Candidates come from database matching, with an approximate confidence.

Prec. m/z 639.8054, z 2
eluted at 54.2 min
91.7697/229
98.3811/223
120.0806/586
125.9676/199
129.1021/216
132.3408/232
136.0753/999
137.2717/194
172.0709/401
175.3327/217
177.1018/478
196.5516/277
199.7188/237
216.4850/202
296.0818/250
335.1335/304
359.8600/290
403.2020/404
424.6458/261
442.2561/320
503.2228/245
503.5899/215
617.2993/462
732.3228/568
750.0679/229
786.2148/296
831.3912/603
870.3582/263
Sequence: GNYLVDVDNNR
Match probability: 99%
PTMs: none; Molecular formula: C53H83N17O20; Monoisotopic mass: 1277.6000 Da; Precursor error: -3.0 ppm; Matched intensity: 40%; Bonds covered: 6 of 10; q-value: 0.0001; Taxon: Sparus aurata
Assignments:
- y3, 403.2020
- y5, 617.2993
- y6, 732.3228
- y7, 831.3912
- b2, 172.0709
- b3, 335.1335
- Y immonium, 136.0753

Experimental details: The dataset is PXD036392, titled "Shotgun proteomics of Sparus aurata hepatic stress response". The biological source of the sample is Sparus aurata. Conditions of this sample: material: liver; trial: overcrowding; time: 54 days. The protease used was trypsin. Instrument | Q Exactive.